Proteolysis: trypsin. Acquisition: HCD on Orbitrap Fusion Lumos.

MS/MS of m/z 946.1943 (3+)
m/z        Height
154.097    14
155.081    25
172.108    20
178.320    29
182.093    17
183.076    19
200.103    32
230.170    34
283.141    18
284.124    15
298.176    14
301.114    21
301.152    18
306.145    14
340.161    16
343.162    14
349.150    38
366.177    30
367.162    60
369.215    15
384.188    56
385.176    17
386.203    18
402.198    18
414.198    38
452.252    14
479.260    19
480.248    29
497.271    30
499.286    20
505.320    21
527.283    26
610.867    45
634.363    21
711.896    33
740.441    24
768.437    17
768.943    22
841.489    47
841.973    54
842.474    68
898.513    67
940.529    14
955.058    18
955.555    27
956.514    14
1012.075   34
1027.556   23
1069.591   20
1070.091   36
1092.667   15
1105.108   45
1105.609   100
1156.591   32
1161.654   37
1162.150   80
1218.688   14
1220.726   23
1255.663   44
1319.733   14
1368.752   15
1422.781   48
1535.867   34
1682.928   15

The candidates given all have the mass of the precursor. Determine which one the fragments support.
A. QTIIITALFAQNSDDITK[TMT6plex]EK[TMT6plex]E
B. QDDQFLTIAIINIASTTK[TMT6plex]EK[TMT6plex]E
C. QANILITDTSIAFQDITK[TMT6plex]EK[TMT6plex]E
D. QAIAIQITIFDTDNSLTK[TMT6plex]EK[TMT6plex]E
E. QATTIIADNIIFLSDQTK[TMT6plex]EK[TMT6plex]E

Option: E; peptide: QATTIIADNIIFLSDQTK[TMT6plex]EK[TMT6plex]E. Count of matched b and y ions: 3 for A, 3 for B, 4 for C, 4 for D and 20 for E.

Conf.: near certain
Peaks accounted for:
- 172.108: a2
- 182.093: b2-H2O
- 183.076: b2-NH3
- 200.103: b2
- 230.170: whole tag
- 283.141: b3-H2O
- 284.124: b3-NH3
- 301.114: int. ADN
- 301.152: b3
- 343.162: int. DNI
- 384.188: b4-H2O
- 385.176: b4-NH3
- 402.198: b4
- 414.198: int. IADN
- 497.271: b5-H2O
- 505.320: y2
- 610.867: y6++
- 634.363: y3
- 711.896: y8++
- 768.437: y9++
- 768.943: y9++ 13C
- 841.973: y10++
- 842.474: y10++ 13C
- 898.513: y11++
- 940.529: prec-NH3+++
- 955.058: y12++
- 955.555: y12++ 13C
- 1012.075: y13++
- 1069.591: y14++
- 1070.091: y14++ 13C
- 1092.667: y5
- 1105.108: y15++
- 1105.609: y15++ 13C
- 1161.654: y16++
- 1162.150: y16++ 13C
- 1220.726: y6
- 1422.781: y8
- 1535.867: y9
- 1682.928: y10